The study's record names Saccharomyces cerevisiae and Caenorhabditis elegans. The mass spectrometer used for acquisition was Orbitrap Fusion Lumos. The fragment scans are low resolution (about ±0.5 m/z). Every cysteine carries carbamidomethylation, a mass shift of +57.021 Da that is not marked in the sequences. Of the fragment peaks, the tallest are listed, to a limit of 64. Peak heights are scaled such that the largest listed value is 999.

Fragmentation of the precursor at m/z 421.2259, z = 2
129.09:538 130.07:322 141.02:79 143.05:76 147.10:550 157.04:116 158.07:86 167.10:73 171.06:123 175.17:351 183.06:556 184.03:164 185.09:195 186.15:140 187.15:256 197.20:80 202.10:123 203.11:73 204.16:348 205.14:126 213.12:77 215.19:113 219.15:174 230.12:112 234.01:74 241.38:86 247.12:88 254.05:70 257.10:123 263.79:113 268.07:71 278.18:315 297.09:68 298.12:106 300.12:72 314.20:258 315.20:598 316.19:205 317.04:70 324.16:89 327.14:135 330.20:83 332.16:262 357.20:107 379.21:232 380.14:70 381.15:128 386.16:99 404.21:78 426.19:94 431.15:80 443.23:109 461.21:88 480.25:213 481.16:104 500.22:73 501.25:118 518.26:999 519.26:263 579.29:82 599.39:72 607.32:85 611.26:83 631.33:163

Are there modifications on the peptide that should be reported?
Yes: dehydration on the N-terminus.

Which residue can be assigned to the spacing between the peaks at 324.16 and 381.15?
The spacing comes out at 56.99. That corresponds to glycine (G), residue mass 57.02.

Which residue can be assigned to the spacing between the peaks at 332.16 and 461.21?
A gap of 129.05 fits glutamate (E), residue mass 129.04.

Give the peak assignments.
518.26 is y5; 315.20 is y3-NH3; 183.06 is a2; 147.10 is y1; 129.09 is y1-H2O; 204.16 is y2; 519.26 is y5 isotope; 332.16 is y3; 314.20 is y3-H2O; 631.33 is y6; 381.15 is b4; 501.25 is y5-NH3; 443.23 is y4-H2O; 324.16 is b3; 461.21 is y4; 500.22 is y5-H2O

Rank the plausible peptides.
(-18.01)-EVLGEQGK 99%

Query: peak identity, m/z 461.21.
Peak at m/z 461.21, assigned y4: the last 4 residues (EQGK), charge 1+.

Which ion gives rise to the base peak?
Peak at m/z 518.26, assigned y5: the last 5 residues (GEQGK), charge 1+.